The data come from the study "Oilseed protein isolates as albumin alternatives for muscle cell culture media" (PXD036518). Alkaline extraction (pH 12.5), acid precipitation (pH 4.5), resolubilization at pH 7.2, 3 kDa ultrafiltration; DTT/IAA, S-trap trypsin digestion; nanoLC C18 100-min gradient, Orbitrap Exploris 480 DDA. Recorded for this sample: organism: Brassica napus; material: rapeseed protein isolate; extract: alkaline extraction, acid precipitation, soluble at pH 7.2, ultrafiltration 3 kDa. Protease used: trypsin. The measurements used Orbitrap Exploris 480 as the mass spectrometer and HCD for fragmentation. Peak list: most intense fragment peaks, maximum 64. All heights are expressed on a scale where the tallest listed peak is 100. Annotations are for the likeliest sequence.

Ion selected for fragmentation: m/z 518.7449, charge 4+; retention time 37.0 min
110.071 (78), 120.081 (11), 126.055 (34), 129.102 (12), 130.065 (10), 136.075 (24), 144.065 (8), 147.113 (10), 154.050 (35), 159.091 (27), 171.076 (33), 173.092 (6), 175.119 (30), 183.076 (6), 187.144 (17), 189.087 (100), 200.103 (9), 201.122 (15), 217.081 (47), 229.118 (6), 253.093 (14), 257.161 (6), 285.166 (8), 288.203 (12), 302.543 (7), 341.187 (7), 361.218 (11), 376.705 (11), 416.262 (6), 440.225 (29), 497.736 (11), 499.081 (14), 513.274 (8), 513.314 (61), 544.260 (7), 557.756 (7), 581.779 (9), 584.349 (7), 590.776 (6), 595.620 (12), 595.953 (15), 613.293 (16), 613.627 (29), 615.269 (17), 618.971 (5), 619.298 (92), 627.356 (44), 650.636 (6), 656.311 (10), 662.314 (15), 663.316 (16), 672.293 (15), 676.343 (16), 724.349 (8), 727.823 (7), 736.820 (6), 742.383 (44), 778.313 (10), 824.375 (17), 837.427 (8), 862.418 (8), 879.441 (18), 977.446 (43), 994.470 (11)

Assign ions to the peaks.
a2+ 189.087, y15+++ 619.298, immonium H 110.071, y4+ 513.314, b2+ 217.081, y5+ 627.356, y6+ 742.383, y8-NH3+ 977.446, y1+ 175.119, y7++ 440.225, immonium W 159.091, immonium Y 136.075, y7+ 879.441, internal-VE-CO 201.122, y16+++ 662.314, y14+++ M+1 595.953, internal-DH 253.093, y2+ 288.203, y14+++ 595.620, y8++ 497.736, y8+ 994.470, y7-NH3+ 862.418, internal-AGR 285.166, y11-H2O++ 727.823, internal-VE 229.118, y3+ 416.262, y9++ 590.776, y4++ 257.161

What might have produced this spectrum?
SEAGRVEYWDHN(deam)NPQIR (very likely); else SEAGRVEYWDHNN(deam)PQIR (long shot)
Positional isomers that this scan does not fully resolve.

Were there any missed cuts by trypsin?
Cleavage did not occur after R5; the total is 1.

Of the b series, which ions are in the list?
b2.

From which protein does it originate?
Cruciferin CRU1 (CRU1, P33525, Brassica napus), residues 53 to 69 (other genes whose proteins hold it: 6).

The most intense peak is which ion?
You are looking at a2+ at m/z 189.087, which corresponds to the first 2 residues (SE), charge 1+, minus CO.